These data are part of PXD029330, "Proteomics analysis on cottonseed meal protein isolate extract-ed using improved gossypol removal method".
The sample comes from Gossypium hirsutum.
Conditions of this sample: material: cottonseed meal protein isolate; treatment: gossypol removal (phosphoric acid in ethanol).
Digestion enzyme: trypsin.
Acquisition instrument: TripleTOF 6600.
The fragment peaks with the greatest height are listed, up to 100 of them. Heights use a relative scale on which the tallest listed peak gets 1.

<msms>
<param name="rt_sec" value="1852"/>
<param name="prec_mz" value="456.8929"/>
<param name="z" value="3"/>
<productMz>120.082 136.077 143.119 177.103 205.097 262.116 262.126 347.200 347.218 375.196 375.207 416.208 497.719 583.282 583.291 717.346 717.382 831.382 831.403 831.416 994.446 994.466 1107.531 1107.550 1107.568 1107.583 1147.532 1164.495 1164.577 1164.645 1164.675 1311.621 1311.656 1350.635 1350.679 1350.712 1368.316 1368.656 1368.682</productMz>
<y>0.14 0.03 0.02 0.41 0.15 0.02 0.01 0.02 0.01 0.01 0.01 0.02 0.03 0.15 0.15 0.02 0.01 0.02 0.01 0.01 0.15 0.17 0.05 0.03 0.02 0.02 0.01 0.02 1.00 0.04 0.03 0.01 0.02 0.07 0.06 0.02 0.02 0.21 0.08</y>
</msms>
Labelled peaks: 831.403 y7 | 416.208 y7^2 | 994.466 y8 | 1107.550 y9 | 1164.577 y10 | 1311.656 y11 | 205.097 b2 | 262.116 b3 | 375.207 b4 | 1147.532 y10-NH3 | 177.103 a2 | 1368.656 precursor | 120.082 imm. F | 136.077 imm. Y
First choice: GFGLYNGQDNKR
Confidence in the match: leaning, 65%
Neutral mass: 1367.657 Da